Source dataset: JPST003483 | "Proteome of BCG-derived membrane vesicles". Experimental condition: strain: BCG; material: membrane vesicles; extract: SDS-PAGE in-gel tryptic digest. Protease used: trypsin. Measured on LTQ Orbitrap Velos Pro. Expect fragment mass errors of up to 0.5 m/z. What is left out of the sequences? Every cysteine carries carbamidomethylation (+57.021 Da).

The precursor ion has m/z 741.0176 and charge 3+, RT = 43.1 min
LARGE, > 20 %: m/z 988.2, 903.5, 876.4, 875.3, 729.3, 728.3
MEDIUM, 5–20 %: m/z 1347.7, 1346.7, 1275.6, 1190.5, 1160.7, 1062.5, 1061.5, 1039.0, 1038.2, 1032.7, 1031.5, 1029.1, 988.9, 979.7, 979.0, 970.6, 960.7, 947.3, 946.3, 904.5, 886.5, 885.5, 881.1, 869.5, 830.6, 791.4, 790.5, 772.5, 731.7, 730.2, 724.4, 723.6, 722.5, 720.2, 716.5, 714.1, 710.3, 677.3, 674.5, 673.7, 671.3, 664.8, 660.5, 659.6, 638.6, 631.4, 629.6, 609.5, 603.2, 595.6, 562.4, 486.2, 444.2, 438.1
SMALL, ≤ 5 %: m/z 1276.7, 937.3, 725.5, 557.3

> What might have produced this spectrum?
FVTLTDILGAEDAFGDM(ox)DFK - very strong, 99%

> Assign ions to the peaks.
y7++ 438.1
b5+ 562.4
y11++ 631.4
b12++ 638.6
y12++ 659.6
b13-H2O++ 664.8
y5+ 671.3
b13++ 673.7
b6+ 677.3
y6-H2O+ 710.3
y13++ 716.5
y6+ 728.3
y6+ iso1 729.3
b7+ 790.5
b7+ iso1 791.4
y7+ 875.3
y7+ iso1 876.4
y16++ 881.1
b8-H2O+ 885.5
b8-H2O+ iso1 886.5
b8+ 903.5
b8+ iso1 904.5
y8+ 946.3
y8+ iso1 947.3
b9+ 960.7
y18-H2O++ 979.0
y18++ 988.2
b10+ 1031.5
b10+ iso1 1032.7
b19++ 1038.2
y9+ 1061.5
y9+ iso1 1062.5
b11+ 1160.7
y10+ 1190.5
b12+ 1275.6
b12+ iso1 1276.7
b13+ 1346.7
b13+ iso1 1347.7

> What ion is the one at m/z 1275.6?
The peak at m/z 1275.6 comes from b12+, that is, the first 12 residues (FVTLTDILGAED), charge 1+.

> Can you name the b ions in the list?
b5, b6, b7, b8, b9, b10, b11, b12, b13 and b19.